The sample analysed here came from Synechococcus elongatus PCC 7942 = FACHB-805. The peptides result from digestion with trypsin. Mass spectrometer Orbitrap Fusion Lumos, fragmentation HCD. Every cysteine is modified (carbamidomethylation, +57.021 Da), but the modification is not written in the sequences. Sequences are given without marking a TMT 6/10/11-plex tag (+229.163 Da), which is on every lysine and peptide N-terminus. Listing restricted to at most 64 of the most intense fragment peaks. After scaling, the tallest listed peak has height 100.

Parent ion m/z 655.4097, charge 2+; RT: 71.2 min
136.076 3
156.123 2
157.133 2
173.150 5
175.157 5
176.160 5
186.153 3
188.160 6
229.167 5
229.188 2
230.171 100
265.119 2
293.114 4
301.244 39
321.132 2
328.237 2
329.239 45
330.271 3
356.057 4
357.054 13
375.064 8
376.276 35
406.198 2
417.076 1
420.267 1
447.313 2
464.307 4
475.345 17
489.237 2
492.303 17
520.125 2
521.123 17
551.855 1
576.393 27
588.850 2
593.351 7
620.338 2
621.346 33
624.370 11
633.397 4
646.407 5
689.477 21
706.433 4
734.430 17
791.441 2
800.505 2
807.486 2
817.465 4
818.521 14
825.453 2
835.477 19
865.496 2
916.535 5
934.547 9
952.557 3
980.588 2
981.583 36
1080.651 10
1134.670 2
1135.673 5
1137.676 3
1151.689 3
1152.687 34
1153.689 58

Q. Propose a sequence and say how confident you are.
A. VYELTVK (secure, 99%)

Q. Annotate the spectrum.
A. 136.076 [imm. Y], 230.171 [intact tag], 265.119 [internal YE-28], 293.114 [internal YE], 301.244 [a1], 329.239 [b1], 376.276 [y1], 406.198 [internal YEL], 464.307 [a2], 475.345 [y2], 492.303 [b2], 576.393 [y3], 593.351 [a3], 621.346 [b3], 646.407 [precursor-18^2], 689.477 [y4], 706.433 [a4], 734.430 [b4], 800.505 [y5-18], 807.486 [a5], 817.465 [b5-18], 818.521 [y5], 835.477 [b5], 916.535 [b6-18], 934.547 [b6], 981.583 [y6]